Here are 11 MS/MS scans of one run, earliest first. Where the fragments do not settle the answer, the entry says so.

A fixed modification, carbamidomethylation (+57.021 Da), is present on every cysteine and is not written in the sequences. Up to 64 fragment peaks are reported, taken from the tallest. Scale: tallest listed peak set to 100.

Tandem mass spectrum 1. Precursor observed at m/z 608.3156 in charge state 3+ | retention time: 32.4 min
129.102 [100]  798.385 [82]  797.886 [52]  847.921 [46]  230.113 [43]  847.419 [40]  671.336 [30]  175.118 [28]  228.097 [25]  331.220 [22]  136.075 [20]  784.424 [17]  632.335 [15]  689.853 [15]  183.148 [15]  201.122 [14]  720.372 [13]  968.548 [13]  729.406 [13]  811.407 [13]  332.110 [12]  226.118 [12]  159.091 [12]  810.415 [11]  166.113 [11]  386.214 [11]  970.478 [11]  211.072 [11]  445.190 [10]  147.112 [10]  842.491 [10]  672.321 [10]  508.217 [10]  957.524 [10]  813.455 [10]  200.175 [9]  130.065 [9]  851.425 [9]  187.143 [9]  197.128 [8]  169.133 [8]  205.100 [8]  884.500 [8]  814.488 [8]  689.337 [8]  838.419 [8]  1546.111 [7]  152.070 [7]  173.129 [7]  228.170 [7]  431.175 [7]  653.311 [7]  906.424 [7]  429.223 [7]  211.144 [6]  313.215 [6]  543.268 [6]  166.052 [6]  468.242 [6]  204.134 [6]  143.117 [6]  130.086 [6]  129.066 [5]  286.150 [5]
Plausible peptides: {"KVTDDLYWIGANDRR isolated at M+1": "90%"}
Explained intensity: 43%; Organism: Pseudoramibacter alactolyticus; Precursor neutral mass: 1821.925 Da (M+1 peak); Residues the ladder does not order: T3-D4, L6-D13
Assignments: Y immonium (136.075), W immonium (159.091), y(2)^2+ (166.113), y(1) (175.118), a(2) (200.175), b(2)-17 (211.144), b(2) (228.170), y(2) (331.220), int TDD (332.110), y(3)-17 (429.223), int VTDD (431.175), int TDDL (445.190), y(4)-17 (543.268), y(10)^2+ (632.335), y(11)^2+ (689.853), y(13)^2+ (797.886), y(13)^2+ isotope (798.385), y(14)-18^2+ (838.419), y(14)^2+ (847.419), y(14)^2+ isotope (847.921), y(8)-17 (970.478)

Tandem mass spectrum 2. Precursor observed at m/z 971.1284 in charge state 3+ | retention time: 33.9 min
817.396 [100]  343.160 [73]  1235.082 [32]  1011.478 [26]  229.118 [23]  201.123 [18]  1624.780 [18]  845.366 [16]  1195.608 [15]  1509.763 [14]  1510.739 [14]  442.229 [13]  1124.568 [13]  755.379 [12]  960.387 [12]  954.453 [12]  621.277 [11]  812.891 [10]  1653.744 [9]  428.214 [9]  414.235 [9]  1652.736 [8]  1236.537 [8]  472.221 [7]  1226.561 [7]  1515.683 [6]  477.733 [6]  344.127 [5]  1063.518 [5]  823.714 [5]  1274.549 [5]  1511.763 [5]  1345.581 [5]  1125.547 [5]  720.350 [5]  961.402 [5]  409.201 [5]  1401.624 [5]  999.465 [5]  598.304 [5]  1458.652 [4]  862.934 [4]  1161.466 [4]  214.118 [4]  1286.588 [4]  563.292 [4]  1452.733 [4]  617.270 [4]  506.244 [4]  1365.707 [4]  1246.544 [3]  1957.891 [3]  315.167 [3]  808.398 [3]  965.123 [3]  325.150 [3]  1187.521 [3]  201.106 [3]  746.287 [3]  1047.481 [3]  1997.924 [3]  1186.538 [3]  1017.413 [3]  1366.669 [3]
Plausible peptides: {"DLNVPMDKCNVN(deam)GSGIALGHPVGCTGAR isolated at M+1": "90%"}
Explained intensity: 77%; Organism: Pseudoramibacter alactolyticus; Precursor neutral mass: 2910.363 Da (M+1 peak); Residues the ladder does not order: D1-L2, M6-D7, C9-N10, G15-I16, G23-R28
Assignments: a(2) (201.123), int NV (214.118), b(2) (229.118), a(3) (315.167), b(3)-18 (325.150), b(3) (343.160), int PMD (344.127), y(8)^2+ (409.201), a(4) (414.235), b(4) (442.229), int PMDK (472.221), y(9)^2+ (477.733), y(10)^2+ (506.244), y(12)^2+ (598.304), y(6) (621.277), y(7) (720.350), y(16)^2+ (755.379), y(17)^2+ (812.891), y(8) (817.396), y(9) (954.453), precursor-17^3+ (965.123), y(20)^2+ (999.465), y(10) (1011.478), b(20)^2+ (1047.481), y(21)^2+ (1063.518), y(11) (1124.568), y(23)^2+ (1186.538), b(10) (1187.521), y(12) (1195.608), y(24)-17^2+ (1226.561), y(24)^2+ (1235.082), b(11) (1286.588), y(14) (1365.707), b(12) (1401.624), y(15) (1452.733), b(13) (1458.652), y(16) (1509.763), y(17) (1624.780), y(20) (1997.924)

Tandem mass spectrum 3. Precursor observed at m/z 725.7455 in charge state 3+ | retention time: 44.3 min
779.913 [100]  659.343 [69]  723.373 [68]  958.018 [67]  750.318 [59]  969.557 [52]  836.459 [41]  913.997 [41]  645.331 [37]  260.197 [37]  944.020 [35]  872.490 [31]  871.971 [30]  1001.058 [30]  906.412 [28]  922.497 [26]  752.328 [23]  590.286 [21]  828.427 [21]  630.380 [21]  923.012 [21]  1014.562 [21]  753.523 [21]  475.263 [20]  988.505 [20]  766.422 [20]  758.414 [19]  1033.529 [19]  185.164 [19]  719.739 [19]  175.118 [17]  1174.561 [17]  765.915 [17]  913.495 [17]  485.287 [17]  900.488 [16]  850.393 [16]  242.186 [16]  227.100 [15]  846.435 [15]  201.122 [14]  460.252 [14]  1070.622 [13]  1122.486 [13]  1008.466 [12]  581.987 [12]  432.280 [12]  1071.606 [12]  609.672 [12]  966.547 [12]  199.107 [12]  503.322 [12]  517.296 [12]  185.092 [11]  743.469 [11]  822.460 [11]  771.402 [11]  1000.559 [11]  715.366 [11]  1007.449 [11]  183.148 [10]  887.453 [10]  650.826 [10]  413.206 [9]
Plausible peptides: {"SRPNRPHPLFDQLIATALK isolated at M+1": "90%"}
Explained intensity: 42%; Organism: Pseudoramibacter alactolyticus; Precursor neutral mass: 2174.215 Da (M+1 peak); Residues the ladder does not order: S1-D11
Assignments: y(2)-18 (242.186), y(2) (260.197), y(4) (432.280), y(5) (503.322), b(11)-17^2+ (650.826), b(11)^2+ (659.343), precursor-17^3+ (719.739), b(12)^2+ (723.373), b(13)-17^2+ (771.402), b(13)^2+ (779.913), b(7)-17 (828.427), b(14)^2+ (836.459), b(15)^2+ (871.971), b(16)-18^2+ (913.495), b(16)-17^2+ (913.997), b(16)^2+ (922.497), b(17)^2+ (958.018), b(18)^2+ (1014.562)

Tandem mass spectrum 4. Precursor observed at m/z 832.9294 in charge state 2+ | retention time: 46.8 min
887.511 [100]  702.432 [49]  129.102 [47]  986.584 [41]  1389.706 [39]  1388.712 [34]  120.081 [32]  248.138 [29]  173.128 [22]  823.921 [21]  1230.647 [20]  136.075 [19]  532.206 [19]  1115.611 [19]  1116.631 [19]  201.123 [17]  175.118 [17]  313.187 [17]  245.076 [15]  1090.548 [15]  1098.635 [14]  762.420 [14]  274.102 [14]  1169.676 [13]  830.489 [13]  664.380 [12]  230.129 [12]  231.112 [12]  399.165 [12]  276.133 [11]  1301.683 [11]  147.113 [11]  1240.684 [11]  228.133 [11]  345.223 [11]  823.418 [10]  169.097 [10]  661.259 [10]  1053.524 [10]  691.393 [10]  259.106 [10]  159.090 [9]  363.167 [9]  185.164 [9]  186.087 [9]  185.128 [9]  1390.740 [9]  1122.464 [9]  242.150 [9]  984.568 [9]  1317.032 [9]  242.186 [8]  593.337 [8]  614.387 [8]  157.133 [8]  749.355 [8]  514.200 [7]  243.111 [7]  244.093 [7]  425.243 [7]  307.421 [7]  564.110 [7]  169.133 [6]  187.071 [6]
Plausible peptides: {"QFSADEVGGAPFLGIR isolated at M+1": "99%"}
Explained intensity: 54%; Organism: Pseudoramibacter alactolyticus; Precursor neutral mass: 1663.844 Da (M+1 peak); Residues the ladder does not order: Q1-F2, G9-A10, P11-L13, G14-I15
Assignments: F immonium (120.081), int AP (169.097), y(1) (175.118), int GGA (186.087), int AD (187.071), int DE (245.076), a(2) (248.138), b(2)-17 (259.106), int SAD (274.102), b(2) (276.133), y(3) (345.223), b(3) (363.167), b(5)-17 (532.206), y(6) (702.432), precursor-18^2+ (823.418), precursor-17^2+ (823.921), y(8) (830.489), y(9) (887.511), y(10) (986.584), y(11) (1115.611), y(12) (1230.647), y(13) (1301.683), y(14) (1388.712), y(14) isotope (1389.706)

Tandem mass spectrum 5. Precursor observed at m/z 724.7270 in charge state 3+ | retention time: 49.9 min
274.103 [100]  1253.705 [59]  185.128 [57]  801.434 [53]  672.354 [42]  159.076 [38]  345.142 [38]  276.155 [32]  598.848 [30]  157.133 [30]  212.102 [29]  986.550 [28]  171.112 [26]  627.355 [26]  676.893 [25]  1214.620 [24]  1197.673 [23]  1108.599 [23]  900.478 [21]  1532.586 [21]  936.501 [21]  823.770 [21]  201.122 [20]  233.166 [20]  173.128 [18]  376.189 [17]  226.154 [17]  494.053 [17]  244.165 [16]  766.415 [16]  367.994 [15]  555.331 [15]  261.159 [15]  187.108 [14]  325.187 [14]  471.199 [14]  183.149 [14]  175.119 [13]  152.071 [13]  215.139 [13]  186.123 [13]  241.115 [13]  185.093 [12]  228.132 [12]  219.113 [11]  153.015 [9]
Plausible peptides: {"TGDAFLDVVGPLGKPSELVEK isolated at M+1": "90%"}
Explained intensity: 41%; Organism: Pseudoramibacter alactolyticus; Precursor neutral mass: 2171.159 Da (M+1 peak); Residues the ladder does not order: T1-G2, F5-V8, P11-L12, G13-K14, P15-V19, E20-K21
Assignments: b(2) (159.076), b(3) (274.103), y(2) (276.155), int GPLG (325.187), b(4) (345.142), int FLD (376.189), y(11)^2+ (598.848), y(12)^2+ (627.355), y(13)^2+ (676.893), y(7) (801.434), y(9) (986.550), y(12) (1253.705)

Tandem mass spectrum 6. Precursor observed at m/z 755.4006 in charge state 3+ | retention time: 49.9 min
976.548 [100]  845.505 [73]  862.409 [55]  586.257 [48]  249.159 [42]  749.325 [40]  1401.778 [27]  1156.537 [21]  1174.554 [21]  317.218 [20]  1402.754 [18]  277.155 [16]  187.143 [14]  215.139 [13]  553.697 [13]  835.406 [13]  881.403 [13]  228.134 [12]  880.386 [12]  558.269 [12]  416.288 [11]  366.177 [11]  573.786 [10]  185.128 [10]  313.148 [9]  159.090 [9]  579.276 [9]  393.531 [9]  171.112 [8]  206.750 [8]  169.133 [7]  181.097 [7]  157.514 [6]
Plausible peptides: {"IYGYDHIPNTIMGGTTLVGLK isolated at M+1": "90%"}
Explained intensity: 69%; Organism: Pseudoramibacter alactolyticus; Precursor neutral mass: 2263.180 Da (M+1 peak); Residues the ladder does not order: I1-Y2, G3-H6, P8-T10, G13-L17, G19-K21
Assignments: int GL (171.112), int TI-28 (187.143), int TI (215.139), a(2) (249.159), b(2) (277.155), int PNT (313.148), y(3) (317.218), int DHI (366.177), y(4) (416.288), b(6) (749.325), y(9) (845.505), b(7) (862.409), y(10) (976.548), b(10)-18 (1156.537), b(10) (1174.554), y(14) (1401.778)

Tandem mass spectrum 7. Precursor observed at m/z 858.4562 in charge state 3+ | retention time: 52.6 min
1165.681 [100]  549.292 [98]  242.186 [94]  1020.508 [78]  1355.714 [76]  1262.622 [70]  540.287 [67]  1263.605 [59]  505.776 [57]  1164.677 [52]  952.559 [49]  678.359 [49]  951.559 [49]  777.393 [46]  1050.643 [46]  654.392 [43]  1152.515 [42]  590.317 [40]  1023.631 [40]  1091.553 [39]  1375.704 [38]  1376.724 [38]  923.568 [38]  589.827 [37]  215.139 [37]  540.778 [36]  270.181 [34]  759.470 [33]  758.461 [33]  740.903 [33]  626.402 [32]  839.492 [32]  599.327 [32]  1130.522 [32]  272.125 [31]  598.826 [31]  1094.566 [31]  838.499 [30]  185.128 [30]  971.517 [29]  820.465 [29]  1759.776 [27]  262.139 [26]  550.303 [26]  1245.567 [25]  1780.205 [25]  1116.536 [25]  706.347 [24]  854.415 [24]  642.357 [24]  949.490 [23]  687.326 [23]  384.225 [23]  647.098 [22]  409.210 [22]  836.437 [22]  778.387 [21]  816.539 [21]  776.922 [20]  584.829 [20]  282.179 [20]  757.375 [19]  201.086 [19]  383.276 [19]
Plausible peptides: {"RLIVFEHDSVLGNAPSWQLFDK isolated at M+2": "99%"}
Explained intensity: 36%; Organism: Pseudoramibacter alactolyticus; Precursor neutral mass: 2572.347 Da (M+2 peak); Residues the ladder does not order: R1-I3, V4-E6, H7-D8, G12-N13, P15-S16, W17-L19, D21-K22
Assignments: y(2) (262.139), int VLG (270.181), b(3) (383.276), int VLGN (384.225), y(3) (409.210), b(8)^2+ (505.776), b(9)-18^2+ (540.287), b(9)-17^2+ (540.778), b(9)^2+ (549.292), b(10)-18^2+ (589.827), b(10)-17^2+ (590.317), b(10)^2+ (598.826), b(10)^2+ isotope (599.327), b(13)^2+ (740.903), b(6) (758.461), b(6) isotope (759.470), y(6) (836.437), y(8) (1020.508), y(9) (1091.553), y(11) (1262.622), y(12) (1375.704)

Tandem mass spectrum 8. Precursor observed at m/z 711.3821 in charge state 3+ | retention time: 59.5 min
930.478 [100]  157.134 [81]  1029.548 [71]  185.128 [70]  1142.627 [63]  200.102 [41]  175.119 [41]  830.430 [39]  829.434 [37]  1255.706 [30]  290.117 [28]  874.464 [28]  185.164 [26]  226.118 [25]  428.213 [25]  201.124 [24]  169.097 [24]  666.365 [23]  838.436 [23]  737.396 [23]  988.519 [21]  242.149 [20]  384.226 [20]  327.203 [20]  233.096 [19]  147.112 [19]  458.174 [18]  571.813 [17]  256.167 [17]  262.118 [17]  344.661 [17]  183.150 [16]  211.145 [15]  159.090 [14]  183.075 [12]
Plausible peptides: {"ALAQAGMTMIIVTHEIGFAR isolated at M+2": "99%"}
Explained intensity: 67%; Organism: Pseudoramibacter alactolyticus; Precursor neutral mass: 2131.124 Da (M+2 peak); Residues the ladder does not order: A1-L2, G6-M9, H14-A19
Assignments: a(2) (157.134), y(1) (175.119), b(2) (185.128), int AQ (200.102), int VT (201.124), int MT (233.096), b(3) (256.167), int GMT (290.117), b(4) (384.226), y(10)^2+ (571.813), y(7) (829.434), y(7) isotope (830.430), y(15)^2+ (838.436), y(8) (930.478), y(9) (1029.548), y(10) (1142.627), y(11) (1255.706)

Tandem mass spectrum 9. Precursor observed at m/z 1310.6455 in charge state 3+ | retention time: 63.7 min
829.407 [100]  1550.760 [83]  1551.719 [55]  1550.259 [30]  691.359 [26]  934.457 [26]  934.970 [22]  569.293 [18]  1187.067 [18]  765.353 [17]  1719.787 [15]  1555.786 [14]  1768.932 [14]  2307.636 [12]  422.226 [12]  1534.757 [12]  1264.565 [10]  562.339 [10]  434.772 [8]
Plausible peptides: {"RTASYADRFQAIPGFADYVQDNTGLILDPYFSSTK isolated at M+2": "55%", "RTASYADRFQAIPGFADYVQDN(deam)TGLILDPYFSSTK isolated at M+1": "5%", "another sequence or form": "40%"}
The extra dalton could be deamidation or an isotope peak.
Precursor neutral mass: 3928.915 Da (M+2 peak)
Assignments under the best match: y(4) (422.226), y(5) (569.293), b(7) (765.353), y(7) (829.407), b(17)^2+ (934.457), b(21)^2+ (1187.067), b(14) (1534.757), b(28)^2+ (1550.259), b(28)^2+ isotope (1550.760), y(14) (1555.786)

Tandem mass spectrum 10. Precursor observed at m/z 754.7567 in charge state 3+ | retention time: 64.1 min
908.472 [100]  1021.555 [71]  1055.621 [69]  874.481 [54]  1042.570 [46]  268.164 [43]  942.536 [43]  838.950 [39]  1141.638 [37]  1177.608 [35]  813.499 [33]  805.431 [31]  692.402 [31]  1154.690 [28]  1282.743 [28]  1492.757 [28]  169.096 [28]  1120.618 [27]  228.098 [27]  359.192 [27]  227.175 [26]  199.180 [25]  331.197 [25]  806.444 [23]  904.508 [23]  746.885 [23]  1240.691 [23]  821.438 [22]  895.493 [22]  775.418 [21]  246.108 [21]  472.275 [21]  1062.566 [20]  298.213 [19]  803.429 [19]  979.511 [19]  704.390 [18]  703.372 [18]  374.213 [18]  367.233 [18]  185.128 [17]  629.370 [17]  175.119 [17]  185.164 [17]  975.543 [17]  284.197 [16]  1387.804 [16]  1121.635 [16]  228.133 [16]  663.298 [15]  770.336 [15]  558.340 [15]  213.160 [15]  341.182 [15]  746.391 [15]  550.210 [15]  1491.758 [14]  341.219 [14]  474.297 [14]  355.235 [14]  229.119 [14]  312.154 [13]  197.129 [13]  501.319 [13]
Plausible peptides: {"IKQNYQVPAVVISEFADIVK isolated at M+1": "90%"}
Explained intensity: 34%; Organism: Pseudoramibacter alactolyticus; Precursor neutral mass: 2261.248 Da (M+1 peak); Residues the ladder does not order: I1-Q6, P8-A9, F15-A16, D17-K20
Assignments: int VPA (268.164), int VPAV (367.233), y(4) (474.297), y(6) (692.402), b(6) (775.418), y(7)-18 (803.429), y(7) (821.438), b(7) (874.481), y(8) (908.472), y(9) (1021.555), b(9) (1042.570), y(10) (1120.618), b(10) (1141.638), b(11) (1240.691), y(13) (1387.804)

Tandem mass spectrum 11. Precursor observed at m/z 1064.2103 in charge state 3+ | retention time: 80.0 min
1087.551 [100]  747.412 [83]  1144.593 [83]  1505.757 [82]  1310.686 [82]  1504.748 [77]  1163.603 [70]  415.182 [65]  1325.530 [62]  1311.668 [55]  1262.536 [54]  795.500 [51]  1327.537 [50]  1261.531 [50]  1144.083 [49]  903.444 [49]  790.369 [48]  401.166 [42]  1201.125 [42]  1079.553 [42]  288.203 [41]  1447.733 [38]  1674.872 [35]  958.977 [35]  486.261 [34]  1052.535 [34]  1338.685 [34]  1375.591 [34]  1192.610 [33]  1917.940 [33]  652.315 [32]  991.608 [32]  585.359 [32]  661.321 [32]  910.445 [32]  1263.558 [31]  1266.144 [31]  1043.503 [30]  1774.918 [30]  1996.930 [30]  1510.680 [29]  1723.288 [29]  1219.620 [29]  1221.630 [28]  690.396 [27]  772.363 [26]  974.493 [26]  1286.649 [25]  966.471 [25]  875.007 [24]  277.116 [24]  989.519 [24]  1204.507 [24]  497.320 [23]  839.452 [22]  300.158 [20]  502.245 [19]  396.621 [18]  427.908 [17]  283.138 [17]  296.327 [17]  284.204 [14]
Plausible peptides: {"ALDDVFELLAWNQGIGHFSSEIGPSALFR isolated at M+1": "99%"}
Explained intensity: 46%; Organism: Pseudoramibacter alactolyticus; Precursor neutral mass: 3189.609 Da (M+1 peak); Residues the ladder does not order: A1-D3, L9-A10, N12-Q13, G14-I15, S19-I22, P24-R29
Assignments: b(3) (300.158), b(4) (415.182), y(9)-18^2+ (486.261), b(6) (661.321), y(6) (690.396), y(7) (747.412), b(7)-18 (772.363), b(7) (790.369), b(8) (903.444), y(18)^2+ (958.977), y(19)-17^2+ (1043.503), b(10) (1087.551), y(21)^2+ (1144.083), y(21)^2+ isotope (1144.593), y(11) (1163.603), y(12) (1310.686), y(24)^2+ (1338.685), y(13) (1447.733), y(14) (1504.748), y(14) isotope (1505.757), y(16) (1674.872)

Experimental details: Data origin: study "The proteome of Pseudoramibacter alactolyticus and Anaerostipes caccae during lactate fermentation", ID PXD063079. Species listed for the study: Anaerostipes caccae and Pseudoramibacter alactolyticus. Proteins were digested with trypsin. Tandem mass spectra were obtained on Q Exactive by means of HCD fragmentation.